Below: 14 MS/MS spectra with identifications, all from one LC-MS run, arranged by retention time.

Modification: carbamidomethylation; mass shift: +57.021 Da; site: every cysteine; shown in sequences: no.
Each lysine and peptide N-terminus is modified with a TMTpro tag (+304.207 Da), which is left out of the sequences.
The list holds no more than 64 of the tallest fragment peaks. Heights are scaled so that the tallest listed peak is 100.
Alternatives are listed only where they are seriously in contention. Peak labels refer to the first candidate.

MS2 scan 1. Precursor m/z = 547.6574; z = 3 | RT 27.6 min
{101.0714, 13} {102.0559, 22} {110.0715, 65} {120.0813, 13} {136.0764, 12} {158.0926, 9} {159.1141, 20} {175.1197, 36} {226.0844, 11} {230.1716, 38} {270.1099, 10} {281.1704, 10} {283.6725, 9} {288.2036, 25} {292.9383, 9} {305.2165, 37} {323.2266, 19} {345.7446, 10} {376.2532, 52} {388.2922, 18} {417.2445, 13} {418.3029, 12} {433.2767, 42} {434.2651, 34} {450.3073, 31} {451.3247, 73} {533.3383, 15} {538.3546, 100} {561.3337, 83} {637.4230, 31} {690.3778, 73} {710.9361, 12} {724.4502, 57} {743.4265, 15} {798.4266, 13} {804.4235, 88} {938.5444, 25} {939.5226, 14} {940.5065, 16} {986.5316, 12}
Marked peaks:
mz,ion
101.0714,imm. Q
102.0559,imm. E
305.2165,intact tag
376.2532,b1
433.2767,b2
451.3247,y1
533.3383,a3
538.3546,y2
561.3337,b3
637.4230,y3
690.3778,b4
724.4502,y4
804.4235,b5
986.5316,b7-H2O
Sequences that fit:
1. AGQENISVSK | very strong, 99%
Precursor error: +6.9 ppm
Backbone bonds with an ion: 9 of 9
Neutral mass: 1639.950 Da

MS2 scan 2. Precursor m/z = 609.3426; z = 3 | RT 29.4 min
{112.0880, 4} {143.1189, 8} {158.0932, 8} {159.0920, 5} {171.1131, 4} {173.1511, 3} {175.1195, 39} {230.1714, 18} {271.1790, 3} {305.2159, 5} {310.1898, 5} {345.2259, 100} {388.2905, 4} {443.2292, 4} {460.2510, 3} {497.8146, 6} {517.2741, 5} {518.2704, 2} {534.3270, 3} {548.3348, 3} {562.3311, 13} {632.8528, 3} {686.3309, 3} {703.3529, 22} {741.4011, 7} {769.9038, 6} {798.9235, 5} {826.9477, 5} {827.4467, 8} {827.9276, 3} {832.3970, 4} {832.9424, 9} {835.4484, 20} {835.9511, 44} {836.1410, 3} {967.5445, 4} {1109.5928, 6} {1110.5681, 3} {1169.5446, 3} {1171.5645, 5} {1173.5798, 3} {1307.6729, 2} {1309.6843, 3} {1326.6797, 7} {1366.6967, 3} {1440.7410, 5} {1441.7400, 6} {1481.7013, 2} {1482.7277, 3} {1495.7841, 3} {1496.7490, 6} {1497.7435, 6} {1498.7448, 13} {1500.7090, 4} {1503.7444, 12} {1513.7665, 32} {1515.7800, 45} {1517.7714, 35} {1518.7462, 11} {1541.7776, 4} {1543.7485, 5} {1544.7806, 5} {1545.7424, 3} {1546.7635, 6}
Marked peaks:
mz,ion
112.0880,imm. R-NH3
158.0932,y1-NH3
159.0920,imm. W
175.1195,y1
271.1790,y2-NH3
305.2159,intact tag
345.2259,y3
443.2292,y4-NH3
460.2510,y4
497.8146,b4^2
517.2741,y5
534.3270,a3
562.3311,b5^2
632.8528,y8^2
686.3309,y6-NH3
703.3529,y6
741.4011,b8^2
769.9038,b9^2
832.3970,y7
Sequences that fit:
1. GAEKEWGDGIR | very strong, 99%
Precursor error: +4.4 ppm
Backbone bonds with an ion: 8 of 10
Neutral mass: 1825.006 Da

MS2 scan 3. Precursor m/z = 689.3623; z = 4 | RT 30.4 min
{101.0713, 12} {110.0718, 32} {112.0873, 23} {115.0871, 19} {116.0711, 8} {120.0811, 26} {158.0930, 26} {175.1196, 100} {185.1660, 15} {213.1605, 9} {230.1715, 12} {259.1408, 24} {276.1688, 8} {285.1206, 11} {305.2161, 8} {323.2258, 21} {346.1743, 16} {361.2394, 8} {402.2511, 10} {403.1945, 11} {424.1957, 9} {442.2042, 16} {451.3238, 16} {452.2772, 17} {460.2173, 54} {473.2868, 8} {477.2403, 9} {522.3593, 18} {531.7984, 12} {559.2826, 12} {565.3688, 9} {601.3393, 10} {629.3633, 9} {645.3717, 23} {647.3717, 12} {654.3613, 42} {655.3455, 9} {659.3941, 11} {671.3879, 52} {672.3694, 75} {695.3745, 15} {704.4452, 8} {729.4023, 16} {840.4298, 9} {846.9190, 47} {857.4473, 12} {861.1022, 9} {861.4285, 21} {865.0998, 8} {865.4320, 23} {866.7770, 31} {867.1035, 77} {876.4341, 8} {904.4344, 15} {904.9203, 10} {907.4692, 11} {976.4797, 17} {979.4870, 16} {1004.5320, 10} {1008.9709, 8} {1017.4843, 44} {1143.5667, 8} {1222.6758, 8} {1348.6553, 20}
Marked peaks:
mz,ion
101.0713,imm. Q
112.0873,imm. R-NH3
120.0811,imm. F
158.0930,y1-NH3
175.1196,y1
305.2161,intact tag
361.2394,b3^2
442.2042,internal-QQQG
452.2772,b1
460.2173,internal-DSTR
473.2868,y4
531.7984,b6^2
565.3688,b2
601.3393,y5
695.3745,b9-NH3^2
704.4452,b3-NH3
729.4023,y6
840.4298,y7-NH3
846.9190,y14^2
857.4473,y7
904.4344,y15^2
1004.5320,y8
1008.9709,y17-NH3^2
1017.4843,y17^2
1143.5667,y19-NH3^2
1348.6553,y11
Sequences that fit:
1. FLRPEDSTRPSCFQQQQGLR | very strong, 99%
Precursor error: +7.6 ppm
Backbone bonds with an ion: 12 of 19
Neutral mass: 2753.420 Da

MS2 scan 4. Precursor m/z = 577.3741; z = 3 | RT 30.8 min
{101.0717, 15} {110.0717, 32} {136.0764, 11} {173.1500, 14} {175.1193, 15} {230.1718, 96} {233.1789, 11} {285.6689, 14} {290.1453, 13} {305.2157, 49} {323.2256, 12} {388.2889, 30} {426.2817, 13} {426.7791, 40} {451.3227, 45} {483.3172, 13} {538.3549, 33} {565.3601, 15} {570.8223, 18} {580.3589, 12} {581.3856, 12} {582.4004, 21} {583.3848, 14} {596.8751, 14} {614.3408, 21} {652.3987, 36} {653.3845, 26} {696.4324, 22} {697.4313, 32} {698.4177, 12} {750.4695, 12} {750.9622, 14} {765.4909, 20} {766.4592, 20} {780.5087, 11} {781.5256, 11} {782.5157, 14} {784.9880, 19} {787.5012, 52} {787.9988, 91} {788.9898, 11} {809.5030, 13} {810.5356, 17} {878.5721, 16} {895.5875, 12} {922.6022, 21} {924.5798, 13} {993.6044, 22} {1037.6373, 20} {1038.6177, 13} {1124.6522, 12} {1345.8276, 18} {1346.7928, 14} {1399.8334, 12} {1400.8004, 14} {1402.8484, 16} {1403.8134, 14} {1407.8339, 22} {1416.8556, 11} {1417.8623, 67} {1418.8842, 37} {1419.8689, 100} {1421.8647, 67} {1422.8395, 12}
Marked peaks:
mz,ion
305.2157,intact tag
426.7791,b2^2
451.3227,y1
483.3172,b3^2
565.3601,y2
583.3848,b5^2
652.3987,y3
765.4909,y4
878.5721,y5
993.6044,y6
Sequences that fit:
1. KDLLSNK | strong, 90%
Precursor error: +4.9 ppm
Backbone bonds with an ion: 6 of 6
Neutral mass: 1729.100 Da

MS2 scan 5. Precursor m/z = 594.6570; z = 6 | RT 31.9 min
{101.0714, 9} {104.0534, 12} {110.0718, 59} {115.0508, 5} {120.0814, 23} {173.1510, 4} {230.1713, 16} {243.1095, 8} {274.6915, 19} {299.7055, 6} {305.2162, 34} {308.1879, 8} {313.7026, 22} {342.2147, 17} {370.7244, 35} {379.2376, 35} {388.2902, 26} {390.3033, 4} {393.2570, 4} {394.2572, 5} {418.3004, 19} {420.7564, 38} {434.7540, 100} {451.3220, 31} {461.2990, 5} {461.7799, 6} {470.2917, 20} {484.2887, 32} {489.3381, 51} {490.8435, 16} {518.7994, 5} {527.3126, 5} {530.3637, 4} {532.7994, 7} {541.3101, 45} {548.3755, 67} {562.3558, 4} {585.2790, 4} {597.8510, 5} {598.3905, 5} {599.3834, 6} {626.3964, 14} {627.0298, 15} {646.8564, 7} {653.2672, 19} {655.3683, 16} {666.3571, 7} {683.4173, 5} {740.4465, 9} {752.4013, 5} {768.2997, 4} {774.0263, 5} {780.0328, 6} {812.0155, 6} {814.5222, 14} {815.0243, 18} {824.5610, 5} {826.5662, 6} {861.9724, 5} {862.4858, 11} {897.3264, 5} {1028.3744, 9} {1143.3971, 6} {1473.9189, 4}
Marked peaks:
mz,ion
101.0714,imm. Q
104.0534,imm. M
110.0718,imm. H
115.0508,internal-GG
120.0814,imm. F
243.1095,internal-GGQ
274.6915,y2^2
305.2162,intact tag
313.7026,b3^2
342.2147,b4^2
370.7244,b5^2
390.3033,a1
418.3004,b1
434.7540,b6^2
451.3220,y1
484.2887,b7^2
489.3381,b2
490.8435,y3^2
530.3637,y2-H2O
532.7994,b8-NH3^2
541.3101,b8^2
548.3755,y2
597.8510,b9^2
626.3964,b3
627.0298,y10^3
646.8564,b10-NH3^2
655.3683,b10^2
683.4173,b4
740.4465,b5
Sequences that fit:
1. LAHGGQVNLDMEDHRDEDFVKPK | very strong, 99%
Precursor error: +4.6 ppm
Backbone bonds with an ion: 14 of 22
Neutral mass: 3561.898 Da

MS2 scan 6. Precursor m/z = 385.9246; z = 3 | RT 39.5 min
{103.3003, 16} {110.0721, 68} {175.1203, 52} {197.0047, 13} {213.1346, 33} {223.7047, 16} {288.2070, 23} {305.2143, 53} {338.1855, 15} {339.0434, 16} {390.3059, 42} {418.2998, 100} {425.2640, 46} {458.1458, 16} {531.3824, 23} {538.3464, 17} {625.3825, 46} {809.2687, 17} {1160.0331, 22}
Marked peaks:
mz,ion
110.0721,imm. H
175.1203,y1
213.1346,y3^2
288.2070,y2
305.2143,intact tag
338.1855,internal-SLH
390.3059,a1
418.2998,b1
425.2640,y3
531.3824,b2
538.3464,y4
625.3825,y5
Sequences that fit:
1. LLSLHLR | very strong, 99%
Precursor error: +5.1 ppm
Backbone bonds with an ion: 6 of 6
Neutral mass: 1154.752 Da

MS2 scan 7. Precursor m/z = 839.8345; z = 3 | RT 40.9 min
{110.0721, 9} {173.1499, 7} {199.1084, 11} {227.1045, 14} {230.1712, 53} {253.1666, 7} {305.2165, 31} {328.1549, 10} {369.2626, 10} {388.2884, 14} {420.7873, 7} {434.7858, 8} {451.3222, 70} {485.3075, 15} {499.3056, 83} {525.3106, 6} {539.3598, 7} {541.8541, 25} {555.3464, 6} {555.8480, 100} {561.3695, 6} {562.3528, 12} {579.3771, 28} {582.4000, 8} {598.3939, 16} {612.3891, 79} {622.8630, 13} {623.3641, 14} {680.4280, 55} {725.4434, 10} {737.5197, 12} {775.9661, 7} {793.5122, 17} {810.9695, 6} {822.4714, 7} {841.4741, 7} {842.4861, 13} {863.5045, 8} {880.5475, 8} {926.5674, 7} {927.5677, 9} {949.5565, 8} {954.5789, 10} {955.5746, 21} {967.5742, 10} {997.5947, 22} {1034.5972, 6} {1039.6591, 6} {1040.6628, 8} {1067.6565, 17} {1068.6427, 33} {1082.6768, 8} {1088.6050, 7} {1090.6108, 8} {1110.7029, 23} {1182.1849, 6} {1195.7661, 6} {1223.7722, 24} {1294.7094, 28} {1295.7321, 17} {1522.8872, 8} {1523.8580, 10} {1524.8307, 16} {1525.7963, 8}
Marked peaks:
mz,ion
199.1084,internal-PE-CO
227.1045,internal-PE
305.2165,intact tag
369.2626,b1^2
434.7858,b2^2
451.3222,y1
499.3056,b3^2
555.8480,b4^2
561.3695,y2-H2O
562.3528,y2-NH3
579.3771,y2
612.3891,b5^2
680.4280,y3
725.4434,b7^2
737.5197,b1
775.9661,b8^2
793.5122,y4
810.9695,b9-NH3^2
880.5475,y5
949.5565,y6-H2O
967.5742,y6
997.5947,b3
1068.6427,y7
1110.7029,b4
1223.7722,b5
1294.7094,y9
Sequences that fit:
1. KMELLPETSSLTQK | very strong, 99%
Precursor error: +4.4 ppm
Backbone bonds with an ion: 12 of 13
Neutral mass: 2516.482 Da

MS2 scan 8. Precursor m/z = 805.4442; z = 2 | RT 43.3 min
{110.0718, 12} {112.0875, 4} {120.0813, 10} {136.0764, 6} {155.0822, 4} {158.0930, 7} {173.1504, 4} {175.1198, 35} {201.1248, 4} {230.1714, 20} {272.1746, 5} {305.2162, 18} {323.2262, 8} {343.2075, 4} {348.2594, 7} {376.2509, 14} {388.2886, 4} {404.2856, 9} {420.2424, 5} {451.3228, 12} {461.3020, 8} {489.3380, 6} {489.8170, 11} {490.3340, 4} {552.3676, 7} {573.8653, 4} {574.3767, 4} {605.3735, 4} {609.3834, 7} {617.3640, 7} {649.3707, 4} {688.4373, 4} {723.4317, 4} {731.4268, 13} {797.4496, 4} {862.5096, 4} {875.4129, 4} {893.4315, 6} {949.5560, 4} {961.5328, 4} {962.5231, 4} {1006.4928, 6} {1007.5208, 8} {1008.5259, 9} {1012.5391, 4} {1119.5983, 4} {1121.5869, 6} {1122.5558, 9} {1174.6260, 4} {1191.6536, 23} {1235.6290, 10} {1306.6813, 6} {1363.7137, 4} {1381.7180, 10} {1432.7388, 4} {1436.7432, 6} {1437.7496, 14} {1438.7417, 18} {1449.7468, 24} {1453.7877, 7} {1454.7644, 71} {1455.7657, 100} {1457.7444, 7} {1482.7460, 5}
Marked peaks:
mz,ion
112.0875,imm. R-NH3
158.0930,y1-NH3
175.1198,y1
305.2162,intact tag
348.2594,a1
376.2509,b1
489.3380,b2
649.3707,b3
731.4268,y7
1007.5208,b7
1008.5259,b7+i
Sequences that fit:
1. AICTEAGLMALR | strong, 90%
Precursor error: +5.4 ppm
Backbone bonds with an ion: 6 of 11
Neutral mass: 1608.874 Da

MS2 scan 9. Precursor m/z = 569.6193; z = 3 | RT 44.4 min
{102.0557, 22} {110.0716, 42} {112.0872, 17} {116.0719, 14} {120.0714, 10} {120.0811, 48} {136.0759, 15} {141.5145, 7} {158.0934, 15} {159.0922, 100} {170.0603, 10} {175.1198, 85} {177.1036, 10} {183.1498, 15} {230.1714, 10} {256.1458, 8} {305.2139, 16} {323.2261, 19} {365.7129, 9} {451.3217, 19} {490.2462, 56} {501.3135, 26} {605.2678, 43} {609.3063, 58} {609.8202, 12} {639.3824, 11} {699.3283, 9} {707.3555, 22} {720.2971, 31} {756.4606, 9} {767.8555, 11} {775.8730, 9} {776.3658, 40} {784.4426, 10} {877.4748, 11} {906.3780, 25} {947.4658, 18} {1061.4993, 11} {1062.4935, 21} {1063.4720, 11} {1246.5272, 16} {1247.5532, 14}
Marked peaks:
mz,ion
102.0557,imm. E
112.0872,imm. R-NH3
158.0934,y1-NH3
159.0922,imm. W
175.1198,y1
305.2139,intact tag
490.2462,y3
501.3135,b2-NH3
605.2678,y4
609.3063,b7^2
720.2971,y5
784.4426,b4-NH3
906.3780,y6
1246.5272,y9
Sequences that fit:
1. RGPWWDDWER | very strong, 99%
Precursor error: +4.4 ppm
Backbone bonds with an ion: 6 of 9
Neutral mass: 1705.836 Da

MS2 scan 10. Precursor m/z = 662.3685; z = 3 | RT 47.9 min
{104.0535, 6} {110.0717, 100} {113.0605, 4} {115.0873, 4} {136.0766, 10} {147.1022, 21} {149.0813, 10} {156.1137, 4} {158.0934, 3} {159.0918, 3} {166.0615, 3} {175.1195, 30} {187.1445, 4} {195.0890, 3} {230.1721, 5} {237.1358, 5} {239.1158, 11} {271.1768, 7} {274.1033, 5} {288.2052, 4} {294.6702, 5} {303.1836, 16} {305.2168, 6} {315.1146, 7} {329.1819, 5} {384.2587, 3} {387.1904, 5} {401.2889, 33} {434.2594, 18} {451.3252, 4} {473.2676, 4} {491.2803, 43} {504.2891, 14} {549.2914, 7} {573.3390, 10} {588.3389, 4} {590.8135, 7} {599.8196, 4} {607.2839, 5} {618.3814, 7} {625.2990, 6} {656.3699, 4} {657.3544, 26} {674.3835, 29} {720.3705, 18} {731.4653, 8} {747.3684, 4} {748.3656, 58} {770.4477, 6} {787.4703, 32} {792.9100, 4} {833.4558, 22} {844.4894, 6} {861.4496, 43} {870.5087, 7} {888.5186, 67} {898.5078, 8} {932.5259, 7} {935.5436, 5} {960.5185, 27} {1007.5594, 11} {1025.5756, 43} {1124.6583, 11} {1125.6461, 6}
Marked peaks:
mz,ion
110.0717,imm. H
158.0934,y1-NH3
175.1195,y1
237.1358,internal-VH
239.1158,internal-HT
271.1768,y2-NH3
274.1033,internal-TGD
288.2052,y2
305.2168,intact tag
315.1146,internal-GPC
329.1819,y6-NH3^2
384.2587,y3-NH3
387.1904,internal-ITGD
401.2889,y3
434.2594,b1
473.2676,b2-H2O
491.2803,b2
504.2891,y9-H2O^2
549.2914,b7^2
573.3390,y5
588.3389,b3
590.8135,b8-H2O^2
599.8196,b8^2
656.3699,prec-H2O^3
657.3544,y6-NH3
674.3835,y6
720.3705,a4
748.3656,b4
770.4477,y7-NH3
787.4703,y7
792.9100,b12^2
833.4558,a5
861.4496,b5
870.5087,y8-H2O
888.5186,y8
932.5259,a6
960.5185,b6
1007.5594,y9-H2O
1025.5756,y9
1124.6583,y10
Sequences that fit:
1. EGPCLVHTITGDLLR | very strong, 99%
Precursor error: +5.0 ppm
Backbone bonds with an ion: 13 of 14
Neutral mass: 1984.084 Da

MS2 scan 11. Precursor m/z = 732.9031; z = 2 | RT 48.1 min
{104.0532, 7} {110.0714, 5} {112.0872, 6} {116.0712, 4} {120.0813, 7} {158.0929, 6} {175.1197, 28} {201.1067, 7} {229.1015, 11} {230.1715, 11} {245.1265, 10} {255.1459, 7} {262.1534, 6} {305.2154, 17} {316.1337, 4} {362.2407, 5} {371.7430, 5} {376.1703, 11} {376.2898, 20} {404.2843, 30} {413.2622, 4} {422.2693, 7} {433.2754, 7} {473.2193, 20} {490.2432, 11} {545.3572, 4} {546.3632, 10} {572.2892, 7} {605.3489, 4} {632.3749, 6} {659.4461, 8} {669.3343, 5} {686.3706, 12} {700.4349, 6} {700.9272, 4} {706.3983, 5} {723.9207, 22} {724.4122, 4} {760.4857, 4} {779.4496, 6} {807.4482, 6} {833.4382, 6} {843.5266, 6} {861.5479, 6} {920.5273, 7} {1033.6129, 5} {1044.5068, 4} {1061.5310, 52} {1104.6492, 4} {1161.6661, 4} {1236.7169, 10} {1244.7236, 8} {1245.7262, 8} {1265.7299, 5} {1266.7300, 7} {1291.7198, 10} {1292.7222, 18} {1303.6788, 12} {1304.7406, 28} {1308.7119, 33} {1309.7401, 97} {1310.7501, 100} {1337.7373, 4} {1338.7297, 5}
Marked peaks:
mz,ion
104.0532,imm. M
112.0872,imm. R-NH3
120.0813,imm. F
158.0929,y1-NH3
175.1197,y1
245.1265,y2-NH3
262.1534,y2
305.2154,intact tag
316.1337,internal-PMS
376.1703,y3-NH3
376.2898,a1
404.2843,b1
473.2193,y4-NH3
490.2432,y4
572.2892,y5-NH3
632.3749,b3
669.3343,y6-NH3
686.3706,y6
779.4496,b4
833.4382,y7
1044.5068,y9-NH3
1061.5310,y9
Sequences that fit:
1. VPMFPVPMSR | strong, 90%
Precursor error: -2.5 ppm
Backbone bonds with an ion: 6 of 9
Neutral mass: 1463.792 Da
Likely co-fragmented peptide: GAILTTMLVSR/2 at m/z 733.44, with b2 433.2754, b3 546.3632, y5 605.3489, b4 659.4461, y6 706.3983, y7 807.4482, y8 920.5273, y9 1033.6129, y10 1104.6492

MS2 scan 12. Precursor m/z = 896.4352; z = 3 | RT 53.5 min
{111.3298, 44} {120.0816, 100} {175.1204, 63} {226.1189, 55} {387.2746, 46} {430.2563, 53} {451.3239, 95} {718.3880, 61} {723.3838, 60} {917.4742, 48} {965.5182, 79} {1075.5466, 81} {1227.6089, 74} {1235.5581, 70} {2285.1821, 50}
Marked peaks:
mz,ion
120.0816,imm. F
175.1204,y1
226.1189,internal-PQ
387.2746,y3
718.3880,y6
723.3838,b3
917.4742,y8
965.5182,b5
1075.5466,y10
1227.6089,b7
Sequences that fit:
1. WMTIEFDPQCGTAQSEDVIR | strong, 90%
Precursor error: +5.4 ppm
Backbone bonds with an ion: 8 of 19
Neutral mass: 2686.284 Da

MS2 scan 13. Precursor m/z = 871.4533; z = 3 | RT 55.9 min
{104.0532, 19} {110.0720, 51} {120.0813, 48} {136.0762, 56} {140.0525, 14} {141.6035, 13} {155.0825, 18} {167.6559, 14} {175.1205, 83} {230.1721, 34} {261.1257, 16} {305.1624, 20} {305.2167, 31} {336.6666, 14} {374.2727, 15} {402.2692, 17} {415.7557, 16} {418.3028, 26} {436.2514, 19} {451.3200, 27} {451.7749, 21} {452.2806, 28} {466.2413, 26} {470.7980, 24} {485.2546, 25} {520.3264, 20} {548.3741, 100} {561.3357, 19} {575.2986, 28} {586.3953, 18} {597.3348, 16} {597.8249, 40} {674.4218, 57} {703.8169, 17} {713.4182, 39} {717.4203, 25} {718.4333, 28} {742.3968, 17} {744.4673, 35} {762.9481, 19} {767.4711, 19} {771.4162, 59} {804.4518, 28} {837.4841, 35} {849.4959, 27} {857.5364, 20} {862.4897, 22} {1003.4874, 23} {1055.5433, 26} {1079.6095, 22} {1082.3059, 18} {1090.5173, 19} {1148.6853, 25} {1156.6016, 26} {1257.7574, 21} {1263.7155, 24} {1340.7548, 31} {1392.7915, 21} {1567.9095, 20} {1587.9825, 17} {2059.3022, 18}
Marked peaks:
mz,ion
104.0532,imm. M
136.0762,imm. Y
175.1205,y1
305.2167,intact tag
561.3357,b2
575.2986,y5
674.4218,b3
837.4841,b4
1003.4874,y9
1079.6095,b6
1090.5173,y10
Sequences that fit:
1. QQIYLEMAQLSGLEESAQNR | strong, 90%
Precursor error: +5.5 ppm
Backbone bonds with an ion: 8 of 19
Neutral mass: 2611.338 Da

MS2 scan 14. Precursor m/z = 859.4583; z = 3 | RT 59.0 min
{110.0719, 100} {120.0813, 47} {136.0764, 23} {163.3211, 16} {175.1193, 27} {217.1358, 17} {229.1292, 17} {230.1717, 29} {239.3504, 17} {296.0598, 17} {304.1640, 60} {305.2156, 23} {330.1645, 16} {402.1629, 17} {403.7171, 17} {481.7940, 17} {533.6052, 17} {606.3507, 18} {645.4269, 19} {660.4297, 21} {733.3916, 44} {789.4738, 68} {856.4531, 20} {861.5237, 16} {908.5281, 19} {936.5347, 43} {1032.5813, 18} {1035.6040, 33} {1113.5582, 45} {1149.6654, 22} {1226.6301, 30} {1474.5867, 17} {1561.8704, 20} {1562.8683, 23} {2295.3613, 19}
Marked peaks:
mz,ion
110.0719,imm. H
120.0813,imm. F
175.1193,y1
304.1640,y2
305.2156,intact tag
402.1629,y3-NH3
660.4297,b3
789.4738,b4
856.4531,y7-CH4SO
936.5347,b5
1035.6040,b6
1113.5582,y9-CH4SO
1149.6654,b7
Sequences that fit:
1. LLEEFVNHIQELQIM[Oxidation]DER | strong, 90%
Precursor error: +9.8 ppm
Backbone bonds with an ion: 7 of 17
Neutral mass: 2575.353 Da

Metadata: organism=Mus musculus. The sample: material: medial prefrontal cortex. The digesting enzyme was trypsin. The spectra were recorded on Orbitrap Fusion Lumos.